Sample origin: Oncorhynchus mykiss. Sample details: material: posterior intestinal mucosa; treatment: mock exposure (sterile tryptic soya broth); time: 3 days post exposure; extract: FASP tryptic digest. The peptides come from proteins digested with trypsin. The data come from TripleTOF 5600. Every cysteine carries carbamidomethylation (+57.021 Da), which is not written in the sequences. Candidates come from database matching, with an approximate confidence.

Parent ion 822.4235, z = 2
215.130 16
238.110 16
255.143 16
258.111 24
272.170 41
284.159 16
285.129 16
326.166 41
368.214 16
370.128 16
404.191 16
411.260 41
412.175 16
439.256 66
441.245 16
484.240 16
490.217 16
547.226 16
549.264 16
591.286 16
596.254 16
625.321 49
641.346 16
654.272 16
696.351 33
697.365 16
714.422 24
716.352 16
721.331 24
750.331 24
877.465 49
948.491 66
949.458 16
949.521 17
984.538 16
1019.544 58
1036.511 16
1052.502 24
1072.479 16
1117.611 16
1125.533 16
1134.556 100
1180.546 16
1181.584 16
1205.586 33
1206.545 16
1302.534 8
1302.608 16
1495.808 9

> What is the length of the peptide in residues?
15 residues.

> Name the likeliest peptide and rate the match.
[Gln->pyro-Glu]-QLTLADAAYNSQLPR (0.99)

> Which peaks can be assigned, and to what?
m/z 255.143: y2-NH3
m/z 258.111: internal ADA
m/z 272.170: y2
m/z 326.166: b3
m/z 411.260: a4
m/z 439.256: b4
m/z 625.321: b6
m/z 696.351: b7
m/z 697.365: y6-NH3
m/z 877.465: y7
m/z 948.491: y8
m/z 1019.544: y9
m/z 1134.556: y10
m/z 1205.586: y11